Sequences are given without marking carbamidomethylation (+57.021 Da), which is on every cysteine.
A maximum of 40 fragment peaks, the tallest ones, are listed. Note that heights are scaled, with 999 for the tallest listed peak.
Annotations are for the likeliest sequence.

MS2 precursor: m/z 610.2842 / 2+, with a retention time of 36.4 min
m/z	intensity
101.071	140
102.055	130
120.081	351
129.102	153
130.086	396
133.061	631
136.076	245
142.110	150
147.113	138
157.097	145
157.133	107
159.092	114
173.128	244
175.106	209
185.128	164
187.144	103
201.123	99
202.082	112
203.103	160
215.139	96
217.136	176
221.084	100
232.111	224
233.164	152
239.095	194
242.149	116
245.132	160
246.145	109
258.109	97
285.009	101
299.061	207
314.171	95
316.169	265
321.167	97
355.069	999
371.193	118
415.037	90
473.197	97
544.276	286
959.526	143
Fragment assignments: y_1 133.06 | immonium Q 101.07 | immonium E 102.06 | b_2 202.08 | y_2 246.15 | b_5 473.20
First choice: NSEAAMLQELN
Confidence: 0.70
Lower-ranked matches: none
Precursor neutral mass: 1218.554 Da

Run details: Origin (species): Homo sapiens. Experimental condition: strain: HEK293T; material: cell lysate; extract: anti-FLAG immunoprecipitate, 3×FLAG peptide eluate; time: 48 h after transfection. Digest: trypsin. The instrument in this experiment was Q Exactive HF; ions were fragmented by HCD.